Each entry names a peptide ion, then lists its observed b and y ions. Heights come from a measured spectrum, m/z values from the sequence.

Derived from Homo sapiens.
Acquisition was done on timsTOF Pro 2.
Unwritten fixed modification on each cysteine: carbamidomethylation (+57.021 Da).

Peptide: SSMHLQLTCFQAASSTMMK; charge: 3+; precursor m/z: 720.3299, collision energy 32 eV
278.153 34 y2
409.194 11 y3
443.171 40 b4
449.726 26 b8++
510.241 35 y4
529.742 56 b9++
551.257 23 y10++
556.255 39 b5
597.273 53 y5
684.305 100 y6
684.313 80 b6
702.824 75 b12++
738.338 43 y13++
738.342 38 b13++
755.343 83 y7
797.397 45 b7
826.380 74 y8
898.445 32 b8
954.438 11 y9
1058.476 12 b9
1101.507 31 y10
1205.544 11 b10
1333.603 11 b11

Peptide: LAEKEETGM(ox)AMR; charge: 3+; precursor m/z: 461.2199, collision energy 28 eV
262.620 9 y4++
306.159 22 y2
377.197 100 y3
442.266 50 b4
503.232 10 b9++
524.232 63 y4
534.744 37 y9++
571.309 42 b5
581.253 86 y5
599.266 63 y10++
634.784 9 y11++
682.301 53 y6
700.351 56 b6
811.344 41 y7
858.420 27 b8
940.386 49 y8

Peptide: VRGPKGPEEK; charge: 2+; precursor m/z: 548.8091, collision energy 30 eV
256.177 48 b2
276.155 83 y2
502.251 65 y4
538.346 35 b5
559.272 17 y5
595.367 15 b6
821.463 100 b8
841.441 39 y8

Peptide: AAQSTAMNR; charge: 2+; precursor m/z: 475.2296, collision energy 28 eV
289.162 47 y2
420.202 100 y3
491.239 56 y4
530.257 95 b6
592.287 72 y5
679.319 58 y6
807.378 19 y7
878.415 56 y8

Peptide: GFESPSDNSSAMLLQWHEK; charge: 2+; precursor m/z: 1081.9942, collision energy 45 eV
334.140 62 b3
413.214 44 y3
421.172 34 b4
518.225 17 b5
599.294 45 y4
605.257 38 b6
720.284 73 b7
727.352 95 y5
834.326 67 b8
921.358 17 b9
953.520 19 y7
1079.428 100 b11
1084.561 72 y8
1155.598 16 y9
1210.468 17 b12
1242.630 19 y10
1323.552 41 b13
1436.636 34 b14
1443.705 36 y12
1558.732 56 y13
1564.695 16 b15

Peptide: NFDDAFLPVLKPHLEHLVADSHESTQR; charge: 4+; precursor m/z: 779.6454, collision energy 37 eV
262.119 25 b2
377.146 57 b3
422.699 80 y7++
491.257 26 y4
492.173 53 b4
515.731 26 y9++
563.210 39 b5
565.265 25 y10++
620.300 70 y5
690.337 91 y12++
710.278 20 b6
747.891 30 b13++
757.359 82 y6
920.415 12 b8
928.456 100 y16++
959.418 32 y8
992.503 14 y17++
1030.455 60 y9
1049.045 65 y18++
1098.580 15 y19++
1129.523 28 y10
1147.106 14 y20++
1180.108 45 b21++
1203.648 68 y21++
1242.607 85 y11
1379.666 12 y12

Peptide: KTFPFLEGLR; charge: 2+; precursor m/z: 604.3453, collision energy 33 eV
345.224 30 y3
377.218 68 b3
474.267 38 y4
474.271 100 b4
587.351 20 y5
734.420 21 y6
734.424 45 b6
831.472 84 y7
978.541 24 y8
1079.588 77 y9

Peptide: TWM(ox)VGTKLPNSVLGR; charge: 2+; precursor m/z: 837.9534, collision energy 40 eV
232.140 38 y2
288.134 38 b2
345.224 92 y3
435.170 100 b3
444.293 24 y4
531.325 40 y5
534.238 10 b4
591.260 12 b5
645.368 48 y6
692.307 26 b6
742.421 87 y7
820.402 10 b7
855.505 36 y8
933.486 55 b8
983.600 43 y9
1084.647 40 y10
1141.669 73 y11
1144.582 12 b10
1240.737 63 y12
1387.773 33 y13
1443.766 10 b13